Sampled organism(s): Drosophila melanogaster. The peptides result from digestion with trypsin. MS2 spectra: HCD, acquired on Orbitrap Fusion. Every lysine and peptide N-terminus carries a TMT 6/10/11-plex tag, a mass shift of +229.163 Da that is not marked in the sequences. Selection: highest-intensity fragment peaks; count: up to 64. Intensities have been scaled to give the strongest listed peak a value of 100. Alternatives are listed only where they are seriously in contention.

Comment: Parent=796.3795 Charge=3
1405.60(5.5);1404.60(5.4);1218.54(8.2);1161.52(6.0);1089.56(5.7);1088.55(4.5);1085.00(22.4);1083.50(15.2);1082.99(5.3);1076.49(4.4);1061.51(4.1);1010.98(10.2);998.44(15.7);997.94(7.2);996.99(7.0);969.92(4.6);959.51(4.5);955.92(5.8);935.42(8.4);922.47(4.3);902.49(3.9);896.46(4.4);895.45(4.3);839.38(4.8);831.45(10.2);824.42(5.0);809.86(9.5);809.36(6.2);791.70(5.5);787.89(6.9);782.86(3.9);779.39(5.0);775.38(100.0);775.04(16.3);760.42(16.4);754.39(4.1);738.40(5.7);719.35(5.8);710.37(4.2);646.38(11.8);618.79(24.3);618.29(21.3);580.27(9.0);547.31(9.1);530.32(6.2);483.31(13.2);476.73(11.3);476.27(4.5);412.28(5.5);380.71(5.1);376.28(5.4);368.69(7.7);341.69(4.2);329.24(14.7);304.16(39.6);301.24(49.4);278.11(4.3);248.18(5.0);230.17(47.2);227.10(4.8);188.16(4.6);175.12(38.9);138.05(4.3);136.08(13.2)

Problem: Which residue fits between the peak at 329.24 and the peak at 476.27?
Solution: gap=147.03; residue=methionine (M) with oxidation; residue mass=147.04

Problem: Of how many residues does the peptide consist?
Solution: Residues: 19.

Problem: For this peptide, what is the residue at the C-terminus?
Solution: Arginine, R.

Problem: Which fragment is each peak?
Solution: 136.08 -> imm. Y; 175.12 -> y1; 230.17 -> tag ion; 301.24 -> a1; 304.16 -> y2; 329.24 -> b1; 368.69 -> y5^2; 412.28 -> b2-64; 476.27 -> b2; 476.73 -> y7^2; 483.31 -> b3-64; 547.31 -> b3; 580.27 -> y4; 618.29 -> y10^2; 618.79 -> y10^2+i; 646.38 -> b4-64; 710.37 -> b4; 719.35 -> y5-17; 760.42 -> b5-64; 775.04 -> p-64^3; 824.42 -> b5; 831.45 -> b6-64; 839.38 -> y15^2; 895.45 -> b6; 896.46 -> b6+i; 902.49 -> b7-64; 935.42 -> y7-17; 959.51 -> b8-64; 1088.55 -> b9-64; 1089.56 -> b9-64+i; 1161.52 -> y9-17; 1218.54 -> y10-17; 1404.60 -> y12-17; 1405.60 -> y12-17+i

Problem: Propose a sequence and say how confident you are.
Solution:
- VM(+15.99)AYNAAGEGPESERFEER (high, 99%)

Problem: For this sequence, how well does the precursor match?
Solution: Calculated m/z: 796.3760; error: +4.4 ppm.

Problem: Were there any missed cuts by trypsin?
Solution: 1, located after R15.

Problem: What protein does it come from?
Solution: Contactin (Cont, Q9VN14), residues 1232 to 1250 (shared; other genes: 1).